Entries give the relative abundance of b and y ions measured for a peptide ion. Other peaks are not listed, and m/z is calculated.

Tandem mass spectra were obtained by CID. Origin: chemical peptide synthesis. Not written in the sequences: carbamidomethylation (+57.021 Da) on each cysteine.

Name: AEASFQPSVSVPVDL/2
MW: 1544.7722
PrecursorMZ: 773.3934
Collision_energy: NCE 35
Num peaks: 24
247.13 3 y2
272.12 1 b3
346.20 1 y3
359.16 2 b4
443.25 77 y4
506.22 5 b5
542.32 6 y5
629.35 21 y6
634.28 49 b6
728.42 5 y7
731.34 3 b7
815.45 2 y8
818.37 2 b8
912.50 85 y9
917.44 30 b9
1004.47 6 b10
1040.56 9 y10
1103.54 100 b11
1187.63 6 y11
1200.59 1 b12
1274.66 2 y12
1299.66 10 b13
1345.70 1 y13
1414.68 1 b14

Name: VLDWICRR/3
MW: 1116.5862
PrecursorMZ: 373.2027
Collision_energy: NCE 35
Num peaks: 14
175.12 1 y1
213.16 8 b2
246.13 1 y3(2+)
302.67 1 y4(2+)
328.19 1 b3
331.22 1 y2
395.71 6 y5(2+)
453.22 100 y6(2+)
472.24 1 b7(2+)
491.25 1 y3
509.77 22 y7(2+)
604.33 1 y4
627.35 1 b5
787.38 1 b6

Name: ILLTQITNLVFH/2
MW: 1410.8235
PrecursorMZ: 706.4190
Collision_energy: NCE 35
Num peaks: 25
227.18 21 b2
303.15 25 y2
340.26 15 b3
402.21 45 y3
422.24 1 y7(2+)
441.31 13 b4
486.27 9 y8(2+)
515.30 24 y4
536.79 8 y9(2+)
569.37 29 b5
593.33 57 y10(2+)
629.34 39 y5
649.88 10 y11(2+)
682.45 34 b6
730.39 100 y6
783.50 10 b7
843.47 83 y7
897.54 11 b8
971.53 44 y8
1010.62 31 b9
1072.58 67 y9
1109.69 14 b10
1185.66 37 y10
1256.76 5 b11
1298.75 1 y11

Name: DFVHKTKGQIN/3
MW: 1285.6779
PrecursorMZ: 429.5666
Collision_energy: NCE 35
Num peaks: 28
133.06 14 y1
246.14 3 y2
250.12 1 b4(2+)
263.10 15 b2
280.16 1 y5(2+)
314.17 3 b5(2+)
330.69 1 y6(2+)
362.17 3 b3
364.69 2 b6(2+)
374.20 1 y3
394.73 6 y7(2+)
431.22 1 y4
457.25 2 b8(2+)
463.26 15 y8(2+)
499.23 6 b4
512.80 71 y9(2+)
521.28 14 b9(2+)
559.32 3 y5
577.82 100 b10(2+)
586.33 3 y10(2+)
627.32 3 b5
660.37 2 y6
728.37 1 b6
788.46 2 y7
856.47 1 b7
913.49 1 b8
925.52 1 y8
1024.59 1 y9

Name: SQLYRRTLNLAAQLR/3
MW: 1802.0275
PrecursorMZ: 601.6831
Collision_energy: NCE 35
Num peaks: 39
175.12 4 y1
216.10 11 b2
244.15 1 y4(2+)
279.67 1 y5(2+)
288.20 2 y2
324.68 1 b5(2+)
329.18 4 b3
336.21 1 y6(2+)
393.24 1 y7(2+)
402.73 9 b6(2+)
416.26 5 y3
449.78 1 y8(2+)
453.25 4 b7(2+)
487.30 31 y4
492.25 5 b4
500.30 1 y9(2+)
509.79 3 b8(2+)
558.34 55 y5
566.81 18 b9(2+)
578.35 14 y10(2+)
623.36 8 b10(2+)
648.35 12 b5
656.40 1 y11(2+)
658.88 24 b11(2+)
671.42 20 y6
694.39 33 b12(2+)
737.93 2 y12(2+)
758.42 100 b13(2+)
794.48 3 y13(2+)
804.45 1 b6
814.97 45 b14(2+)
858.51 1 y14(2+)
898.55 9 y8
905.50 1 b7
999.59 5 y9
1018.58 1 b8
1132.62 1 b9
1155.70 1 y10
1515.84 1 b13

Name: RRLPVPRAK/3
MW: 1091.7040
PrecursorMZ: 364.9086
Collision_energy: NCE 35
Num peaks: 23
147.11 3 y1
157.11 38 b2(2+)
213.65 26 b3(2+)
218.15 13 y2
236.16 6 y4(2+)
262.18 4 b4(2+)
285.69 1 y5(2+)
311.71 22 b5(2+)
313.21 12 b2
334.22 3 y6(2+)
360.24 2 b6(2+)
374.25 2 y3
390.76 4 y7(2+)
426.29 3 b3
438.29 27 b7(2+)
468.81 3 y8(2+)
471.30 100 y4
523.35 1 b4
570.37 2 y5
622.41 1 b5
667.42 21 y6
719.47 1 b6
780.51 2 y7

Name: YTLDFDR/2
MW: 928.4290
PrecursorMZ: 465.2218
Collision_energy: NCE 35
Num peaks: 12
175.12 4 y1
265.12 38 b2
290.15 2 y2
333.17 3 y5(2+)
378.20 1 b3
437.21 10 y3
493.23 6 b4
552.24 26 y4
640.30 1 b5
665.33 100 y5
755.32 2 b6
766.37 8 y6

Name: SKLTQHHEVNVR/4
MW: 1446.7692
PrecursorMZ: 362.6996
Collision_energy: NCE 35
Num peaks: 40
137.60 1 y2(2+)
175.12 11 y1
194.62 2 y3(2+)
215.64 2 b4(2+)
216.13 7 b2
232.47 1 b6(3+)
244.15 2 y4(2+)
251.80 1 y6(3+)
274.19 23 y2
278.15 5 b7(3+)
279.67 4 b5(2+)
297.49 5 y7(3+)
308.67 1 y5(2+)
321.17 14 b8(3+)
329.22 3 b3
340.18 2 y8(3+)
348.20 6 b6(2+)
354.19 100 b9(3+)
373.86 3 y9(3+)
377.20 12 y6(2+)
388.23 87 y3
392.20 13 b10(3+)
411.55 57 y10(3+)
416.72 23 b7(2+)
425.23 1 b11(3+)
430.27 3 b4
445.73 41 y7(2+)
454.25 9 y11(3+)
481.25 69 b8(2+)
487.30 6 y4
509.76 3 y8(2+)
530.78 6 b9(2+)
558.32 1 b5
560.29 5 y9(2+)
587.80 6 b10(2+)
616.34 3 y5
637.34 1 b11(2+)
680.88 1 y11(2+)
695.38 1 b6
753.40 1 y6

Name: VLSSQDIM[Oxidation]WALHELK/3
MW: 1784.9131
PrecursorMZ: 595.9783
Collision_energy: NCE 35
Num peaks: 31
195.12 1 y3(2+)
213.16 4 b2
260.20 1 y2
263.65 1 y4(2+)
300.19 1 b3
320.19 1 y5(2+)
355.71 1 y6(2+)
387.22 1 b4
389.24 1 y3
448.75 1 y7(2+)
515.28 1 b5
522.27 1 y8(2+)
526.30 1 y4
578.81 2 y9(2+)
630.31 1 b6
636.33 1 y10(2+)
639.38 1 y5
699.35 1 b12(2+)
700.36 2 y11(2+)
710.42 1 y6
743.87 5 y12(2+)
763.87 1 b13(2+)
787.39 100 y13(2+)
820.41 1 b14(2+)
843.93 7 y14(2+)
890.43 1 b8
896.50 1 y7
1043.53 1 y8
1076.51 1 b9
1147.55 1 b10
1156.62 1 y9

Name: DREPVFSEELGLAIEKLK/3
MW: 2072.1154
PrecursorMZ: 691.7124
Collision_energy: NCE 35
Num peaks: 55
194.65 1 y3(2+)
201.09 1 b3(2+)
249.62 1 b4(2+)
259.17 3 y4(2+)
260.20 4 y2
272.14 2 b2
299.15 1 b5(2+)
351.23 2 y6(2+)
372.69 3 b6(2+)
388.29 10 y3
401.18 4 b3
407.77 4 y7(2+)
416.20 2 b7(2+)
436.28 13 y8(2+)
480.72 5 b8(2+)
492.83 21 y9(2+)
498.23 3 b4
517.33 16 y4
545.25 17 b9(2+)
557.35 8 y10(2+)
597.30 25 b5
601.79 13 b10(2+)
621.87 10 y11(2+)
630.30 64 b11(2+)
630.42 64 y5
665.38 9 y12(2+)
701.46 42 y6
722.36 18 b13(2+)
738.92 5 y13(2+)
744.37 30 b6
778.90 4 b14(2+)
788.45 1 y14(2+)
814.54 29 y7
831.40 11 b7
836.98 6 y15(2+)
843.42 7 b15(2+)
871.56 100 y8
901.50 6 y16(2+)
907.47 5 b16(2+)
960.44 21 b8
964.01 32 b17(2+)
979.55 1 y17(2+)
984.65 22 y9
1089.48 42 b9
1113.69 7 y10
1202.57 8 b10
1242.73 2 y11
1259.59 16 b11
1329.76 2 y12
1372.67 3 b12
1443.71 2 b13
1476.83 1 y13
1556.80 2 b14
1685.84 1 b15
1813.93 1 b16